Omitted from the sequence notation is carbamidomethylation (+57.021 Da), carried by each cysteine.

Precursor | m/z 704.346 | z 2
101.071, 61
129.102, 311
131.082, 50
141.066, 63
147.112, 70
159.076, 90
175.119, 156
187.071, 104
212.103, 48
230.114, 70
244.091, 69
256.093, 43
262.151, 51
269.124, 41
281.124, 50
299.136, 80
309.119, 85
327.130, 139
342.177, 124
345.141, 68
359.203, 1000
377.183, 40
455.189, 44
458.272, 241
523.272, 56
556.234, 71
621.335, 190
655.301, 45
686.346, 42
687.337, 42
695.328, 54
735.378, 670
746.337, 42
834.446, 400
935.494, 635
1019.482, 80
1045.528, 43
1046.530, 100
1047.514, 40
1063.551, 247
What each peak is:
  175.119 y1 +R
  262.151 y2 +S
  359.203 y3 +P
  458.272 y4 +V
  621.335 y5 +Y
  735.378 y6 +N
  834.446 y7 +V
  935.494 y8 +T
  1063.551 y9 +Q
  187.071 b2 +AD
  244.091 b3 +G
  345.141 b4 +T
  342.177 y3-NH3
  1046.530 y9-NH3
  523.272 y9-H2O^2
  327.130 b4-H2O
  455.189 b5-H2O
  556.234 b6-H2O
  655.301 b7-H2O
  159.076 a2
  212.103 int TQ-H2O
  230.114 int TQ
  377.183 int VNY
  101.071 imm. Q
Sequences that fit:
* ADGTQTVNYVPSR [firm, 99%]
Modifications: none
Molecular formula: C59H94N18O22
Calculated monoisotopic mass: 1406.6790 Da
Share of listed intensity explained: 81%
Species: Homo sapiens
Observed mass: 1406.677 Da
Residues whose order the peaks leave open: A1-D2

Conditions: The sample originates from Homo sapiens. The sample: material: saphenous vein tissue; clinical group: normal saphenous vein; extract: 4 M guanidine hydrochloride extract. The experiment used HCD for fragmentation.